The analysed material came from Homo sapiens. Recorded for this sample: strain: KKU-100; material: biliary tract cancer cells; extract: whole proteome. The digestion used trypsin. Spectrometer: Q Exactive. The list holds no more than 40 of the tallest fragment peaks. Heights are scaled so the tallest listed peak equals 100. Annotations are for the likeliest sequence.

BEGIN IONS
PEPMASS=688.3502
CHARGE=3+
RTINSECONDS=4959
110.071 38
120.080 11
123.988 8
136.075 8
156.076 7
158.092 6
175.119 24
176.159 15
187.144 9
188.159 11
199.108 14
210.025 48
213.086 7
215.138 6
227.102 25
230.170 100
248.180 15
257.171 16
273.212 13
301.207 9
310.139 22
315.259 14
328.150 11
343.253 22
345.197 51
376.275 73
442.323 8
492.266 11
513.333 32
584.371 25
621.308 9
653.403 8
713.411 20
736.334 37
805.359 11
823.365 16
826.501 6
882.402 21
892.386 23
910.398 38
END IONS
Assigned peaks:
y1 +K[+229.1629] 376.275
y2 +H 513.333
y2²⁺ 257.171
y3 +A 584.371
y4 +E 713.411
y5 +L 826.501
b1 +[+229.1629]-N[+0.9840] 345.197
b2 +F 492.266
b3 +E 621.308
b4 +D 736.334
b5 +S 823.365
b6 +S 910.398
b5-H2O 805.359
b6-H2O 892.386
a6 882.402
TL-CO internal 187.144
PE-CO internal 199.108
TL internal 215.138
PE internal 227.102
PET-H2O internal 310.139
PET internal 328.150
immonium H 110.071
immonium F 120.080
cleaved tag 230.170
Top hit: [+229.1629]-N[+0.9840]FEDSSPETLEAHK[+229.1629]
How sure: 99%
Modifications: a TMT 6/10/11-plex tag on the N-terminus, deamidation on N1 and a TMT 6/10/11-plex tag on K14
Elemental formula: C84[13C]8H141N19[15N]2O32
Calculated monoisotopic mass: 2062.0261 Da
Intensity explained: 74%
Cleavages seen: 11 of 13
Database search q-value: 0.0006
From protein: Importin-11 (IPO11, Q9UI26)
Taxon: Homo sapiens
Neutral mass: 2062.029 Da
Order not fixed by the main ion series: P7-T9